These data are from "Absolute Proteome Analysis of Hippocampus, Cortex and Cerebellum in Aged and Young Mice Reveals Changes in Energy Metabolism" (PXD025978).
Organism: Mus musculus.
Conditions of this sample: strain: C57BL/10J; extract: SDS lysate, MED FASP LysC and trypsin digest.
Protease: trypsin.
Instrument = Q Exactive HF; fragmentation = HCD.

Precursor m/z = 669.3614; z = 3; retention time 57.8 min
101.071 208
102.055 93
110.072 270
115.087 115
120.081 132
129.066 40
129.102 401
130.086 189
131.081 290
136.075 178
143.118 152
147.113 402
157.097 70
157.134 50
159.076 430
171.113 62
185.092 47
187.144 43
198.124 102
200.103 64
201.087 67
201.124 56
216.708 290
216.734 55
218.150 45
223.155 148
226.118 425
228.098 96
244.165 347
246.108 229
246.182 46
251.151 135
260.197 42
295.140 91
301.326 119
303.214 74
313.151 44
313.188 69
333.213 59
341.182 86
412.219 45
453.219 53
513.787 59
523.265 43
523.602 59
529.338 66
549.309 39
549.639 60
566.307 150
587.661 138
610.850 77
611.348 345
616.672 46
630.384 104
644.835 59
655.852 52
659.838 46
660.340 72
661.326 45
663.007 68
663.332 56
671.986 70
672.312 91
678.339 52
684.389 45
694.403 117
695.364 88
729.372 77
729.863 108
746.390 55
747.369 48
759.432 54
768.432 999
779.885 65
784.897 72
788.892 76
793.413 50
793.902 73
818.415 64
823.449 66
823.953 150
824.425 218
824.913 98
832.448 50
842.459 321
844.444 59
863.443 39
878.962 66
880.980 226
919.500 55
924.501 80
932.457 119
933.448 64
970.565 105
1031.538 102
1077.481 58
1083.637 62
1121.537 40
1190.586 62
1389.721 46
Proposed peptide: SASPQPAFHLKPDTPVSVK (0.99)
Mods: none
Monoisotopic mass: 2005.0633 Da
Explained intensity: 50%
Taxon: Mus musculus
Observed mass: 2005.062 Da
Peak labels: 147.11 -> y1, 246.18 -> y2, 333.21 -> y3, 529.34 -> y5, 630.38 -> y6, 842.46 -> y8, 970.57 -> y9, 1083.64 -> y10, 610.85 -> y11(2+), 684.39 -> y12(2+), 768.43 -> y14(2+), 832.45 -> y15(2+), 880.98 -> y16(2+), 587.66 -> y16(3+), 924.50 -> y17(2+), 616.67 -> y17(3+), 159.08 -> b2, 246.11 -> b3, 129.10 -> y1-H2O, 130.09 -> y1-NH3, 759.43 -> y14-H2O(2+), 823.45 -> y15-H2O(2+), 823.95 -> y15-NH3(2+), 228.10 -> b3-H2O, 453.22 -> b9-H2O(2+), 131.08 -> a2, 295.14 -> internal SPQ-H2O, 313.15 -> internal SPQ, 341.18 -> internal KPD, 566.31 -> internal PAFHL, 678.34 -> internal PQPAFH, 694.40 -> internal PAFHLK, 101.07 -> immonium Q, 110.07 -> immonium H, 120.08 -> immonium F